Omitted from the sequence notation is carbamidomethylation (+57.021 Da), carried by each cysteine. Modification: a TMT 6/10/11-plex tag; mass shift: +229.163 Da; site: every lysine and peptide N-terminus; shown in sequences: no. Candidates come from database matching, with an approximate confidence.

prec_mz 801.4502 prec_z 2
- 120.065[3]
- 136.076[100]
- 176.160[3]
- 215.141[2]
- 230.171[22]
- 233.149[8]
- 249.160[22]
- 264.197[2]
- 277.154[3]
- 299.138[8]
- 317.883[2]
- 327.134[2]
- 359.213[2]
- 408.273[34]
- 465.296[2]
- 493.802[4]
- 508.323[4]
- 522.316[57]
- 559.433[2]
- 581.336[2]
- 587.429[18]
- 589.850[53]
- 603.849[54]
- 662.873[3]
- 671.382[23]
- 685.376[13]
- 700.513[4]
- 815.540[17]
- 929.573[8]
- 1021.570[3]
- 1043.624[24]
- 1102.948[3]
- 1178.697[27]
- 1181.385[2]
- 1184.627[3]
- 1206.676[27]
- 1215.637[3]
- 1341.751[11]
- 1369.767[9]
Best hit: KLDNGGYYIT
Confidence in the match: 0.99
Formula: C68[13C]8H118N14[15N]2O21 | Calculated monoisotopic mass: 1600.8867 Da | Precursor mass error: -0.5 ppm | Intensity explained: 75% | Backbone bonds with an ion: 9 of 9 | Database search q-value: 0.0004 | Order taken from the database: none
Matched peaks:
| m/z | ion |
|---|---|
| 120.065 | y1 |
| 233.149 | y2 |
| 587.429 | b1 |
| 700.513 | b2 |
| 815.540 | b3 |
| 929.573 | b4 |
| 493.802 | b5²⁺ |
| 1043.624 | b6 |
| 522.316 | b6²⁺ |
| 1206.676 | b7 |
| 603.849 | b7²⁺ |
| 1369.767 | b8 |
| 685.376 | b8²⁺ |
| 215.141 | y2-H2O |
| 559.433 | a1 |
| 1178.697 | a7 |
| 1341.751 | a8 |
| 249.160 | internal-YI-CO |
| 277.154 | internal-YI |
| 299.138 | internal-YY-CO |
| 327.134 | internal-YY |
| 136.076 | imm(Y) |
| 230.171 | cleaved tag |

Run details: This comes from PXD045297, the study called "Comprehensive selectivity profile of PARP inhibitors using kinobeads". The specimen is from Homo sapiens. Experimental condition: material: lysate mix of HEK293, K-562, HepG2 cells and placenta; method: kinobeads pull-down, TMT labelled. The proteins were cleaved with trypsin.